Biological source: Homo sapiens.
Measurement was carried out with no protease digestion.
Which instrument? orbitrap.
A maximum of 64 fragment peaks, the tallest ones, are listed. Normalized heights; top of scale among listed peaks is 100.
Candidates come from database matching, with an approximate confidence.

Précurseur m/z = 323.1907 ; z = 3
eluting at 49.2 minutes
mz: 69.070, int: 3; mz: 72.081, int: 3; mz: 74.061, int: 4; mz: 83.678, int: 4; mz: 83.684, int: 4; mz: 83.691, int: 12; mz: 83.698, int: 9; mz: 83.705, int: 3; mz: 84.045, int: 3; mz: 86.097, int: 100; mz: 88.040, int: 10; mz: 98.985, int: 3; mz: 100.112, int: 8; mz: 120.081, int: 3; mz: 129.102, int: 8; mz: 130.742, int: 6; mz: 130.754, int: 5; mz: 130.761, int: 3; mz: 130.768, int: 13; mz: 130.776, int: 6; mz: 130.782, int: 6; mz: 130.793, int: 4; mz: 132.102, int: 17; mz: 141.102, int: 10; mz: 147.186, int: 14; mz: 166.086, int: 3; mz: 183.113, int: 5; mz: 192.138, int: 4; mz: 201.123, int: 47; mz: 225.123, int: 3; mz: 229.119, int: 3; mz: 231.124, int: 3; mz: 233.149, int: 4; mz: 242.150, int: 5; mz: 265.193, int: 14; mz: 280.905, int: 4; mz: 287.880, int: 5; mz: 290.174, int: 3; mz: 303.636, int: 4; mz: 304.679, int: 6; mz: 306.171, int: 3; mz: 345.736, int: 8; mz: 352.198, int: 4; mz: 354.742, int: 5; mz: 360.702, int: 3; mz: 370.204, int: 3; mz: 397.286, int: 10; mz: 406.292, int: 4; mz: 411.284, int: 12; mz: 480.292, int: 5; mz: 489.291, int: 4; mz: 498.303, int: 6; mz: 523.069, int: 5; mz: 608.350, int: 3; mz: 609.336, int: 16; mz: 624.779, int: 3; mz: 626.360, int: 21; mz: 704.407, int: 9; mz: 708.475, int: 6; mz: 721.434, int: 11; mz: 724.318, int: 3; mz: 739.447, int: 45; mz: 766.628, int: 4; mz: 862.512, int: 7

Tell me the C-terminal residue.
L/I, that is, leucine or isoleucine.

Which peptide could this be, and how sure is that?
1. DLLQKHTL (confidence 99%)

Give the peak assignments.
74.061 [immonium T]; 84.045 [immonium Q-NH3]; 86.097 [immonium L/I]; 88.040 [a1]; 132.102 [y1]; 201.123 [a2]; 229.119 [b2]; 233.149 [y2]; 242.150 [LQ internal]; 304.679 [y5-H2O++]; 352.198 [y3-H2O]; 370.204 [y3]; 480.292 [y4-H2O]; 498.303 [y4]; 608.350 [y5-H2O]; 609.336 [y5-NH3]; 626.360 [y5]; 721.434 [y6-H2O]; 739.447 [y6]